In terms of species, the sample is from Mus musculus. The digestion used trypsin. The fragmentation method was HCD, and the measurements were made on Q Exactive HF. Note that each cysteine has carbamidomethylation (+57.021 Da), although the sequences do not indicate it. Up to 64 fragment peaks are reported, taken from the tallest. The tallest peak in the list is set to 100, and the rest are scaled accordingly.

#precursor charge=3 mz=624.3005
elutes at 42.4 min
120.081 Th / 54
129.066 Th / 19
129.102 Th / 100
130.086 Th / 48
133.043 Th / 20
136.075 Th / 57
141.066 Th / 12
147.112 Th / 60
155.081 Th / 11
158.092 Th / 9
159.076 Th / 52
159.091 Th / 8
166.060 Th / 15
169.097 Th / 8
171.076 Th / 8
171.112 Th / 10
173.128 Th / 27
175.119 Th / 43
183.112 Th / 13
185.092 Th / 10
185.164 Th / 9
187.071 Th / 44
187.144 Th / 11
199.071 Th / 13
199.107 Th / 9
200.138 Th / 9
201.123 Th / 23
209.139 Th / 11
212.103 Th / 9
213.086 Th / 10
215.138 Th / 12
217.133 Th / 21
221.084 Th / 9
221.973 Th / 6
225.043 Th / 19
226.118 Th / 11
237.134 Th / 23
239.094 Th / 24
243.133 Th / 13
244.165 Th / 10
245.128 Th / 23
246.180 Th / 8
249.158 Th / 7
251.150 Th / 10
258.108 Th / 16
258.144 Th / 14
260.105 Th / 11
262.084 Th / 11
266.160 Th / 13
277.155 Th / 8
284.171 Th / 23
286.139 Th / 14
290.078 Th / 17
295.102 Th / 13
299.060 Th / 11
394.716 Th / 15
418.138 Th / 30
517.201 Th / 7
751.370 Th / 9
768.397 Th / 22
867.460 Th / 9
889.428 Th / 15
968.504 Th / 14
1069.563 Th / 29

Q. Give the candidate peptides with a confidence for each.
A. {"DAVCEQVTTVNQEIHK": "99%"}

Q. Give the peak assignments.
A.
- y1-H2O, 129.102
- y1, 147.112
- a2, 159.076
- y1-NH3, 130.086
- b2, 187.071
- CEQ internal, 418.138
- y9, 1069.563
- y2, 284.171
- y6, 768.397
- immonium C(cam), 133.043
- y8, 968.504
- b3, 286.139
- a3, 258.144
- y2-H2O, 266.160
- y7, 867.460
- y6-NH3, 751.370

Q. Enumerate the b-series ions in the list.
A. b2 and b3.